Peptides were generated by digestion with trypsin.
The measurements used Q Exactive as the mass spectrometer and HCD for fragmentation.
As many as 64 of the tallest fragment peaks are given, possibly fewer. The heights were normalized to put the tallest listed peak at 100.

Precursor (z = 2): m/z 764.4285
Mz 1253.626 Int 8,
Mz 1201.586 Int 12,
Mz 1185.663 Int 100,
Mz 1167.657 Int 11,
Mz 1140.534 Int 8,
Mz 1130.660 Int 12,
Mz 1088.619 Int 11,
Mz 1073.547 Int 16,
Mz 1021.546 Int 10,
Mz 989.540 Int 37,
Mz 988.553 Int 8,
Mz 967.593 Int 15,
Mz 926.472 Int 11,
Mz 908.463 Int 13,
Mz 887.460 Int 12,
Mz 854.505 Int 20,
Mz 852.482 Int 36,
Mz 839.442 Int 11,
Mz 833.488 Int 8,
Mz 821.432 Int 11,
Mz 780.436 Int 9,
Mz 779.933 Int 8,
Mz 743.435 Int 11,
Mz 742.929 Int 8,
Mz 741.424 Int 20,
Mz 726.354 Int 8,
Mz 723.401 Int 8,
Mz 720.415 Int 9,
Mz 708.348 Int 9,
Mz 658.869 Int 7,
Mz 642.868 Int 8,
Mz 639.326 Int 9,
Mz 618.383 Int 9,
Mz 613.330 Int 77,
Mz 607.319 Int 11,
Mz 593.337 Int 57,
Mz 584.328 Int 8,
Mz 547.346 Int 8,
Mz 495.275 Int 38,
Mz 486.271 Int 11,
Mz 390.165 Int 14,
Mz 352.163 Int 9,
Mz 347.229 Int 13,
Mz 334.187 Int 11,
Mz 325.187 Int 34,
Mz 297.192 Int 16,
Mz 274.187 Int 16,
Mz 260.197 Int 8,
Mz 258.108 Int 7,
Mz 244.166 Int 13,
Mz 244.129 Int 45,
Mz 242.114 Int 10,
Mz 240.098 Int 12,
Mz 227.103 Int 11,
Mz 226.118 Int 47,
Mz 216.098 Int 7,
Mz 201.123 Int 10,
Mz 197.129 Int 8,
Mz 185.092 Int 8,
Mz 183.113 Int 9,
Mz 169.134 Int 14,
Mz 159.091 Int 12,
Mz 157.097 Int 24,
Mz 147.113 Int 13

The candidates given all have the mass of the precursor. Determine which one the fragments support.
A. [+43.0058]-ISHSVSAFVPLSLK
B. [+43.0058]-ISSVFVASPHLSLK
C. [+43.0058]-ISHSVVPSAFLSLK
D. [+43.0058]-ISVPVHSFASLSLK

Answer: D
Matched b and y ions by option: 6 for A, 7 for B, 6 for C and 14 for D.

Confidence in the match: high
Matched peaks:
| m/z | ion |
|---|---|
| 1185.663 | y_11 |
| 593.337 | y_11++ |
| 226.118 | b_2-H2O |
| 244.129 | b_2 |
| 495.275 | y_9++ |
| 989.540 | y_9 |
| 852.482 | y_8 |
| 325.187 | b_3-H2O |
| 157.097 | b_1 |
| 169.134 | int. VP-CO |
| 147.113 | y_1 |
| 347.229 | y_3 |
| 486.271 | y_9-H2O++ |
| 1167.657 | y_11-H2O |
| 1088.619 | y_10 |
| 334.187 | int. PVH |
| 201.123 | int. SL |
| 183.113 | int. SL-H2O |
| 639.326 | int. PVHSFA |
| 618.383 | y_6 |
| 642.868 | y_12++ |
| 584.328 | y_11-H2O++ |
| 197.129 | int. VP |
| 547.346 | y_5 |
| 260.197 | y_2 |